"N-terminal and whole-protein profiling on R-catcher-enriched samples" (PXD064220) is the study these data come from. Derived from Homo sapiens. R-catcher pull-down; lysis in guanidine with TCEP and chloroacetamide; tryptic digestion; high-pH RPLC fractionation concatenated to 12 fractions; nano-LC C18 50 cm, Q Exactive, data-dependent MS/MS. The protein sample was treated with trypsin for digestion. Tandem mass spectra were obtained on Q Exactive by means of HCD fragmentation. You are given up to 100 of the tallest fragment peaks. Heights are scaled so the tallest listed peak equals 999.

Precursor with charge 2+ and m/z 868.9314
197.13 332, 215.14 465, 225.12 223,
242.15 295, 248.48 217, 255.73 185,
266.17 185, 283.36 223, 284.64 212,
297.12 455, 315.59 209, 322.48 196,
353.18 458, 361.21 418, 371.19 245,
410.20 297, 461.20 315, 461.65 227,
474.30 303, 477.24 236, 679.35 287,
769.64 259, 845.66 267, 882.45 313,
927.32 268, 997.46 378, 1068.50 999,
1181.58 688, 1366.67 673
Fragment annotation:
361.21 y3 +VDK
474.30 y4 +L
882.45 y7 +YNM
997.46 y8 +D
1068.50 y9 +A
1181.58 y10 +L
1366.67 y12 +GQ
371.19 b3 +ELQ
225.12 b2-H2O
353.18 b3-H2O
410.20 b4-H2O
215.14 a2
242.15 internal-LQ
Top candidate: ELQGQLADYNMLVDK
Estimated confidence: confident
Theoretical neutral mass: 1735.8451 Da | Error: +1.8 ppm | Bonds covered: 7 of 14 | Protein match: Intraflagellar transport protein 74 homolog (IFT74, Q96LB3) | Taxon: Homo sapiens